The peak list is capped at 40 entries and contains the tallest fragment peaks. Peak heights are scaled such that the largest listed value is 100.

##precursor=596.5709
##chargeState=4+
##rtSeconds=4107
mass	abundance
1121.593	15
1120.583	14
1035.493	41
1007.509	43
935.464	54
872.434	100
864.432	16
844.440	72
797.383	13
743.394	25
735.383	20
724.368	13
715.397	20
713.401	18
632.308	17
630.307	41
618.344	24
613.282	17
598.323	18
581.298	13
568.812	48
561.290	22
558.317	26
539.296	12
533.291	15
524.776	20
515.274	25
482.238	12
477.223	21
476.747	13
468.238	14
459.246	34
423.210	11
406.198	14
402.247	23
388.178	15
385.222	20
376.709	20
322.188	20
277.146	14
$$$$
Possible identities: {"MNIRDLEYLVALAEHRHFR": "very strong, 99%"}
Modified residues: none | Chemical formula: C106H167N33O28S | Matched intensity: 77% | Cleavages seen: 13 of 18 | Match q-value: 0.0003 | Order not shown by the fragments: M1-N2, I3-R4, A13-E14, H15-R16, F18-R19
Fragment matches: {"b(7)": 872.434, "a(7)": 844.440, "y(7)-NH3": 935.464, "y(9)++": 568.812, "a(8)": 1007.509, "b(5)": 630.307, "b(8)": 1035.493, "y(3)": 459.246, "b(4)": 515.274, "b(6)": 743.394, "y(10)++": 618.344, "y(8)-NH3++": 524.776, "y(5)++": 376.709, "y(2)": 322.188, "a(6)": 715.397, "IRD internal": 385.222, "y(5)-NH3": 735.383, "y(4)-NH3": 598.323, "y(17)+++": 713.401, "b(5)-NH3": 613.282, "y(6)-NH3": 864.432, "y(8)++": 533.291, "y(7)-NH3++": 468.238, "LEY internal": 406.198, "y(7)++": 476.747, "EHR internal": 423.210}

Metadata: Proteolytic enzyme: trypsin.